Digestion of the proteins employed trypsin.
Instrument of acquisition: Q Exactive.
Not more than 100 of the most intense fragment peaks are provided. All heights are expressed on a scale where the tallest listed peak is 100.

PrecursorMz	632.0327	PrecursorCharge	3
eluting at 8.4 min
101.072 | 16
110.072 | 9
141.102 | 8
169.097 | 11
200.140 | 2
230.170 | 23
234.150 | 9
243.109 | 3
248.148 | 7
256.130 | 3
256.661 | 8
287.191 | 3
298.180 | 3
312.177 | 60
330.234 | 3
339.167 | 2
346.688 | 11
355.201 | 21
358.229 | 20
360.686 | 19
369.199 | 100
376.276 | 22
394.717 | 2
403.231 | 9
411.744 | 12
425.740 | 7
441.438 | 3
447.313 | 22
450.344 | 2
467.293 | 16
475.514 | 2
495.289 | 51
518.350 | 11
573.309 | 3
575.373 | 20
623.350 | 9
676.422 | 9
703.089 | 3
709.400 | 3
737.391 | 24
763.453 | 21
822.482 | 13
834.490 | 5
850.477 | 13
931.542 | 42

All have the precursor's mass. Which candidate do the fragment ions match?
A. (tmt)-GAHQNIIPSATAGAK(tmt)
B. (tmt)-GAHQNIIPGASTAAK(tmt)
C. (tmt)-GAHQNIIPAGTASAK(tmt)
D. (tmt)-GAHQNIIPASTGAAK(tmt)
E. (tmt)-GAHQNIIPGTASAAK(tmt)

D

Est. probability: 0.99
Matched peaks:
b_5^2	369.199
b_4^2	312.177
b_3	495.289
y_8	931.542
b_5	737.391
cleaved tag	230.170
y_2	447.313
y_1	376.276
y_6	763.453
b_2	358.229
y_4	575.373
b_5-17^2	360.686
Imm-Q	101.072
a_3	467.293
a_6	822.482
b_6	850.477
internal PA	169.097
y_3	518.350
Imm-H	110.072
y_5	676.422
b_4	623.350
internal PA-28	141.102
b_3^2	248.148
b_6^2	425.740
y_7	834.490
b_1	287.191
internal QN	243.109
a_2	330.234
a_5	709.400
internal PAS	256.130